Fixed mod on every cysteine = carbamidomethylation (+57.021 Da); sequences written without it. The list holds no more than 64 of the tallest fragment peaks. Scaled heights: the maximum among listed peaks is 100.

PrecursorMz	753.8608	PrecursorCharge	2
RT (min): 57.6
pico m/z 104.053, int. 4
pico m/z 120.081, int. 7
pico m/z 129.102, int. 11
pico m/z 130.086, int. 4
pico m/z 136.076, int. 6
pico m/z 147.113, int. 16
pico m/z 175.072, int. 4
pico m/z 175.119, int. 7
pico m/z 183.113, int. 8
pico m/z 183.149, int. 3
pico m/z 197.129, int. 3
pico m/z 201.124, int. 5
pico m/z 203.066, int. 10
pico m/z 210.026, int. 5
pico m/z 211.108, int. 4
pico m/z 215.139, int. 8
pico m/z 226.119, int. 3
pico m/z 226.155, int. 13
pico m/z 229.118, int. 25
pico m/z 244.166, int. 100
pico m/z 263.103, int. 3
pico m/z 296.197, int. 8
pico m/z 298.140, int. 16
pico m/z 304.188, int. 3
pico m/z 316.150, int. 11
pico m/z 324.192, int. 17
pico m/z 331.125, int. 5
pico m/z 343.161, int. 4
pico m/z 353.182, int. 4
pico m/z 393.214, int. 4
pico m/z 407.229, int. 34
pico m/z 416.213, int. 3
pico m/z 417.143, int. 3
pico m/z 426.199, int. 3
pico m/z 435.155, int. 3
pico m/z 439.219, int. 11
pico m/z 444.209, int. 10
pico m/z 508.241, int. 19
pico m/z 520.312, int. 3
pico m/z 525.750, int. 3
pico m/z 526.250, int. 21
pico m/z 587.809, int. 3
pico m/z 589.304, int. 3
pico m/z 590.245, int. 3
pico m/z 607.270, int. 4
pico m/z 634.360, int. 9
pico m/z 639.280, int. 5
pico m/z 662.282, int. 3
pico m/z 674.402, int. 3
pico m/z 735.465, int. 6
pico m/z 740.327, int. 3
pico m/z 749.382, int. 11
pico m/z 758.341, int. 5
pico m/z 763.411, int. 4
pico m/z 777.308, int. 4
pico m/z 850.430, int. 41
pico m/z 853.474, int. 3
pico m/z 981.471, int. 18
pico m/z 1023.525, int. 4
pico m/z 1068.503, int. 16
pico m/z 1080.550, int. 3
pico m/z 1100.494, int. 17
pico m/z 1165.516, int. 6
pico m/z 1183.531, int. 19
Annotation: {"y1 +K": 147.113, "y2 +P": 244.166, "y3 +Y": 407.229, "y4 +L": 520.312, "y5 +N": 634.360, "y6 +D": 749.382, "y7 +T": 850.430, "y8 +M": 981.471, "y9 +S": 1068.503, "y10 +D": 1183.531, "b2 +(-17.03)-QV": 211.108, "b3 +I": 324.192, "b4 +D": 439.219, "b5 +S": 526.250, "b7 +MT": 758.341, "b10 +DNL": 1100.494, "y1-H2O": 129.102, "y1-NH3": 130.086, "y2-H2O": 226.155, "y9-H2O^2": 525.750, "y10-H2O": 1165.516, "b5-H2O": 508.241, "b6-H2O": 639.280, "b7-H2O": 740.327, "a2": 183.113, "a3": 296.197, "int(DS-CO)": 175.072, "int(ID-CO)": 201.124, "int(DS)": 203.066, "int(ID)": 229.118, "int(IDS-H2O)": 298.140, "int(IDS)": 316.150, "int(TDN)": 331.125, "int(DNL)": 343.161, "int(DSMT)": 435.155, "int(TDNL)": 444.209, "M immonium": 104.053, "Y immonium": 136.076}
Rank 1: (-17.03)-QVIDSMTDNLYPK
Reliability: high
PTMs: cyclisation to pyroglutamate on the N-terminus
Molecular formula: C66H103N15O23S
Monoisotopic mass: 1505.7072 Da
Share of listed intensity explained: 84%
Cleavages seen: 11 of 12
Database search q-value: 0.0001
Organism: Synechocystis sp.
Measured neutral mass: 1505.707 Da

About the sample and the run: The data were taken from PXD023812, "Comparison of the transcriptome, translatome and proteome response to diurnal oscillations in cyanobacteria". The specimen is from Synechocystis sp. PCC 6803 substr. GT-I. Sample details: strain: PCC 6803 substrain GT-I; material: cells; medium: BG-11; setting: turbidostat photobioreactor, artificial day-night light regime, 7% CO2. Protein digestion was performed with trypsin. Recorded with HCD fragmentation (instrument: Q Exactive HF).